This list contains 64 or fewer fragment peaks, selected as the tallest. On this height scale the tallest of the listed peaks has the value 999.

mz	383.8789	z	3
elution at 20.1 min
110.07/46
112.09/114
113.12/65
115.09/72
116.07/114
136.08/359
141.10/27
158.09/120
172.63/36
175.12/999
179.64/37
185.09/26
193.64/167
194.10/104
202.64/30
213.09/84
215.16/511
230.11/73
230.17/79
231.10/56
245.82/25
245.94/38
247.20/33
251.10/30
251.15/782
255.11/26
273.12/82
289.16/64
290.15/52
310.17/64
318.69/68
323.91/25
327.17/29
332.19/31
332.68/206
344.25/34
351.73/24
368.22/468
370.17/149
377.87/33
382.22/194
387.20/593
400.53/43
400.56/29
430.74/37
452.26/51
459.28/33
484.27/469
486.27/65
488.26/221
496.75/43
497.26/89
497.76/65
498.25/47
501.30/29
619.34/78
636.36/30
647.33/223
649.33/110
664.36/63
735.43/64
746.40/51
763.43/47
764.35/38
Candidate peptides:
- [TMT6plex]-RDYVPDR (high)
Calculated monoisotopic mass: 1148.6141 Da
Backbone bonds with an ion: 6 of 6
Protein: YLP motif-containing protein 1 (Ylpm1, A0A0G2JYQ3)
Protein's organism: Rattus norvegicus
Measured neutral mass: 1148.615 Da
Residues whose order the peaks leave open: none
Peak assignments: 112.09 [imm R-NH3], 136.08 [imm Y], 158.09 [y1-NH3], 175.12 [y1], 185.09 [internal-PD-CO], 193.64 [b1++], 194.10 [y3++], 213.09 [internal-PD], 230.17 [intact tag], 251.15 [b2++], 273.12 [y2-NH3], 290.15 [y2], 332.68 [b3++], 370.17 [y3-NH3], 377.87 [prec-H2O+++], 382.22 [b4++], 387.20 [y3], 430.74 [b5++], 484.27 [b2-NH3], 486.27 [y4], 488.26 [b6++], 501.30 [b2], 636.36 [a3], 647.33 [b3-NH3], 649.33 [y5], 664.36 [b3], 735.43 [a4], 746.40 [b4-NH3], 763.43 [b4], 764.35 [y6]

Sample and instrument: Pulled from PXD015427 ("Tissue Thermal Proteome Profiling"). This one is from Rattus norvegicus. Digestion was done with trypsin. Which instrument and fragmentation? Q Exactive and HCD.